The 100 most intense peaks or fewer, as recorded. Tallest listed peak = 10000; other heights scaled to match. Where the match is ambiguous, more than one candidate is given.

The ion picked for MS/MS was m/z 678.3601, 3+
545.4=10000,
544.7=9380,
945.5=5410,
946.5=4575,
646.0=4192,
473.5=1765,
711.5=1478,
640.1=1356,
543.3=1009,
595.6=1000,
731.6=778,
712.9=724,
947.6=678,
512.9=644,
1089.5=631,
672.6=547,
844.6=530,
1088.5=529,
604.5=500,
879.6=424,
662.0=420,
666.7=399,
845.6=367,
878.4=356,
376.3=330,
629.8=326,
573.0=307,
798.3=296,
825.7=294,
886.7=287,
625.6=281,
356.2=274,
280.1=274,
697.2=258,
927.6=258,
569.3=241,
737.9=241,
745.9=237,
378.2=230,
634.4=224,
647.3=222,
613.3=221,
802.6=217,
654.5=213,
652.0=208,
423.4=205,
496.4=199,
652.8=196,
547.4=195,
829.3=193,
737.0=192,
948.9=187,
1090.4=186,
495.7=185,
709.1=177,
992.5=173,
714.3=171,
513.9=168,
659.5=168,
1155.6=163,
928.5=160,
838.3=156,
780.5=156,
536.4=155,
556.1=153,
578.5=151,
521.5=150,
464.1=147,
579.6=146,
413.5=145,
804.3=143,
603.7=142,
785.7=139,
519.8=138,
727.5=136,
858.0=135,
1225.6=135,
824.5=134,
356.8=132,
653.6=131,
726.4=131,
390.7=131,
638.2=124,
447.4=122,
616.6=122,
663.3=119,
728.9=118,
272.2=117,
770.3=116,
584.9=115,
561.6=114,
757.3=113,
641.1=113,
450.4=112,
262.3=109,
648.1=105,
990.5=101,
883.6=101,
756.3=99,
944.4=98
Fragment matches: y5 = 543.3; y7 = 711.5; y7^2+ = 356.2; y8 = 878.4; y10 = 1088.5; y10^2+ = 544.7; y11^2+ = 595.6; y12^2+ = 652.0; b5 = 844.6; b6 = 945.5; b6^2+ = 473.5; b6-18 = 927.6; b11-98^2+ = 697.2; precursor-98^3+ = 646.0; precursor-18^3+ = 672.6; b5 isotope = 845.6; b6-18 isotope = 928.5
Shortlist:
  [TMT6plex]-SLWDLTPLS[Phospho]PAPLASR (confidence 0.99)
Mods: a TMT 6/10/11-plex tag on the N-terminus and phosphorylation on S9 | Elemental formula: C87[13C]4H147N21[15N]O28P | Theoretical neutral mass: 2032.0597 Da | Mass error: -0.6 ppm | Explained intensity: 45% | Species: Mus musculus | Precursor neutral mass: 2032.058 Da | Peptide ends: one end was not made by the enzyme

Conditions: The origin of the sample is Mus musculus. Striatum lysed in RIPA, acetone precipitated, reduced/alkylated, trypsin digested, TMT labelled and pooled; phosphopeptides enriched with Fe-NTA; nanoLC on PepMap C18 (240 min gradient), Orbitrap Fusion SPS-MS3. The sample: material: striatum; treatment: L-DOPA; extract: phosphopeptide enrichment (Fe-NTA). enzyme=trypsin. Recorded with CID fragmentation (instrument: Orbitrap Fusion). MS2 resolution: low (0.5 m/z tolerance).